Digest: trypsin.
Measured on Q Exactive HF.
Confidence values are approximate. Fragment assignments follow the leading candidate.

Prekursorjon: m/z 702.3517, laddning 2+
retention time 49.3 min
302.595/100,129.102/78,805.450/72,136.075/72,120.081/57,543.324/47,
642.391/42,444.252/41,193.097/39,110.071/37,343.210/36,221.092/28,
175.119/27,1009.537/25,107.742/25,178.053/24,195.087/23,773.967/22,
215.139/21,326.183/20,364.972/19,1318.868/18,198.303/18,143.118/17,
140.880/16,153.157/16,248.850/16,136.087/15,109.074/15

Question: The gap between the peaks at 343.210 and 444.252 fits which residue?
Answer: The step is 101.042; threonine (T) has residue mass 101.048 and matches it.

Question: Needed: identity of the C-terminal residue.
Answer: Residue: arginine (R).

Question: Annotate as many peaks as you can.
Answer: 175.119 -> y(1) +R, 343.210 -> y(3) +PA, 444.252 -> y(4) +T, 543.324 -> y(5) +V, 642.391 -> y(6) +V, 805.450 -> y(7) +Y, 1009.537 -> y(9) +GF, 221.092 -> b(2) +GY, 326.183 -> y(3)-NH3, 193.097 -> a(2), 120.081 -> immonium F, 136.075 -> immonium Y

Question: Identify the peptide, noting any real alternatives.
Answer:
#1 GYSSGFYVVTPAR - 99%